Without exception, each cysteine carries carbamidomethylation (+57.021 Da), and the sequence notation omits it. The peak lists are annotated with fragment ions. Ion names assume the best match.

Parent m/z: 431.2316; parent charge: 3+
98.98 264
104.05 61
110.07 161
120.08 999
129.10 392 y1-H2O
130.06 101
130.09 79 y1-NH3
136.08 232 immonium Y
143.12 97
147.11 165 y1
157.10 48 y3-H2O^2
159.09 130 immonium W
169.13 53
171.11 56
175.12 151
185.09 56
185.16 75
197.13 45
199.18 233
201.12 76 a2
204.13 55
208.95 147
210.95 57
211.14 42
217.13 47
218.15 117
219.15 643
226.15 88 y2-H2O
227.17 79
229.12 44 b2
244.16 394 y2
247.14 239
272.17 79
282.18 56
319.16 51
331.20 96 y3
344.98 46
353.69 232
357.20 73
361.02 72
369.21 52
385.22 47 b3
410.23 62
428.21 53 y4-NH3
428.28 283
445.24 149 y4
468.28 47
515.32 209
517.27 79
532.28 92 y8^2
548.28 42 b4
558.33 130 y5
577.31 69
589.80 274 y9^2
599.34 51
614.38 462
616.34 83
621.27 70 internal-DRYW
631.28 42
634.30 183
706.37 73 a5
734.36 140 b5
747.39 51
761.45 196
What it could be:
1. LDRYWLNSPK (prob. 99%)
Elemental formula: C60H90N16O16
Precursor error: +0.7 ppm
Share of listed intensity explained: 31%
From protein: Transmembrane protein (TGGT1_290030, S7UQ82)
Protein positions: 120-129
Measured neutral mass: 1290.673 Da

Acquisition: The sample comes from Toxoplasma gondii GT1. Proteins were proteolysed with trypsin. MS used: Q Exactive Plus.